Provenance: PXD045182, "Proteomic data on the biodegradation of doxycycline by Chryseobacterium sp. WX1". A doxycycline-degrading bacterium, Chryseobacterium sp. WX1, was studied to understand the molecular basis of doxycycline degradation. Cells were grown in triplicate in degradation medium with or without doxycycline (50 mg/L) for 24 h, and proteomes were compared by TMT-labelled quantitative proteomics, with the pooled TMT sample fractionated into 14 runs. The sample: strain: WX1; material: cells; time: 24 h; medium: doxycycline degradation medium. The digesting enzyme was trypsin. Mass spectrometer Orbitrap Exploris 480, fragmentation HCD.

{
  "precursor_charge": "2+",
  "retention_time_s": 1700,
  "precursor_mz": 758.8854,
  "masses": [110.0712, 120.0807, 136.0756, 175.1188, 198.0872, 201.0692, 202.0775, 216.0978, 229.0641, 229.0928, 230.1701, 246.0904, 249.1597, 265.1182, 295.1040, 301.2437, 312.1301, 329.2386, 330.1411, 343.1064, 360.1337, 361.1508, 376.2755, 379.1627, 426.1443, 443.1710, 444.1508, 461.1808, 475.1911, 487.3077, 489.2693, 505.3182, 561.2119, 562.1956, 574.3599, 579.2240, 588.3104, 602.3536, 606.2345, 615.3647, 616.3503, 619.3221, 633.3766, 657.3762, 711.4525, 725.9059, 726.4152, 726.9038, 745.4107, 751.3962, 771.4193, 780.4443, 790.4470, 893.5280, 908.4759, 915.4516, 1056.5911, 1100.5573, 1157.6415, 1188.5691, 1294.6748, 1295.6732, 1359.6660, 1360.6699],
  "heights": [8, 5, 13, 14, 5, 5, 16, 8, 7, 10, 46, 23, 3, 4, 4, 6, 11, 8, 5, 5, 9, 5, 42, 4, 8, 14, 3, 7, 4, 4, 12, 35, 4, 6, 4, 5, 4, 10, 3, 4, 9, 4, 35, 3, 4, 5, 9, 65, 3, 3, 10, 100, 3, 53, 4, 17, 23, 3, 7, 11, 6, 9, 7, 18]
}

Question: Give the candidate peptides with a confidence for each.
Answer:
1. MNNTYIFQEK(tmt): 0.99

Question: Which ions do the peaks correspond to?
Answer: 120.0807: imm. F; 136.0756: imm. Y; 198.0872: internal-NT-H2O; 216.0978: internal-NT; 229.0641: b2-NH3; 229.0928: internal-NN; 230.1701: tag ion; 246.0904: b2; 265.1182: internal-TY; 312.1301: internal-NNT-H2O; 330.1411: internal-NNT; 343.1064: b3-NH3; 360.1337: b3; 361.1508: internal-NTY-H2O; 376.2755: y1; 379.1627: internal-NTY; 443.1710: b4-H2O; 444.1508: b4-NH3; 461.1808: b4; 487.3077: y2-H2O; 505.3182: y2; 606.2345: b5-H2O; 615.3647: y3-H2O; 616.3503: y3-NH3; 633.3766: y3; 780.4443: y4; 893.5280: y5; 1056.5911: y6; 1157.6415: y7